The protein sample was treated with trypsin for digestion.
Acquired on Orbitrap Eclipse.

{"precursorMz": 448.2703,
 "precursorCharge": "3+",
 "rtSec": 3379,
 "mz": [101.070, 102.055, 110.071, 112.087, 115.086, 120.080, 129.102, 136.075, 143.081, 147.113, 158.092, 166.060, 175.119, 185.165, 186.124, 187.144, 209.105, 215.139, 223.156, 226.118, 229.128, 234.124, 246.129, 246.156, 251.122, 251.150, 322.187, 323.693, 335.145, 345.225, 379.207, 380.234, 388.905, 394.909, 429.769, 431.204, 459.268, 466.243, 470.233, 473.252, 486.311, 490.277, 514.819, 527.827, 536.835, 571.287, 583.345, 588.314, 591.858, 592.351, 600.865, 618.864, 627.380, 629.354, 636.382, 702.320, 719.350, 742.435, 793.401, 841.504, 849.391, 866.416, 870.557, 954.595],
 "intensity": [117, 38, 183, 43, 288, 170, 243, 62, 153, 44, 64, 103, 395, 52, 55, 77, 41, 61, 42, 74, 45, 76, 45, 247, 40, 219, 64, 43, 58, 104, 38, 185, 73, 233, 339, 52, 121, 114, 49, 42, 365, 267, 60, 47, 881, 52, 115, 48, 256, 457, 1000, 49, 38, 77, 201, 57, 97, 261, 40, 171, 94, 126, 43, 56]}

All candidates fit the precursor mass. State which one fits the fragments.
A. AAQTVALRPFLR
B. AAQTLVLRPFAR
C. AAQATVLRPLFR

B, peptide AAQTLVLRPFAR. Ion matches (b and y): 6 for A, 11 for B and 6 for C.

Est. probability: 99%
Fragment annotation: 101.070: immonium Q, 112.087: immonium R-17, 115.086: a2, 120.080: immonium F, 143.081: b2, 158.092: y1-17, 175.119: y1, 187.144: internal-TL-28, 215.139: internal-TL, 229.128: y2-17, 246.156: y2, 323.693: y5(2+), 380.234: y6(2+), 429.769: y7(2+), 473.252: y4-17, 486.311: y8(2+), 490.277: y4, 527.827: y9-18(2+), 536.835: y9(2+), 591.858: y10-18(2+), 592.351: y10-17(2+), 600.865: y10(2+), 627.380: y11-18(2+), 629.354: y5-17, 636.382: y11(2+), 742.435: y6-17, 841.504: y7-17, 954.595: y8-17
Probably co-isolated: IHAGSLTDKFMENVAR, 4+, precursor 447.98. Ions: 251.150: b2, 322.187: b3, 345.225: y3, 379.207: b4, 459.268: y4, 466.243: b5, 588.314: y5, 719.350: y6, 866.416: y7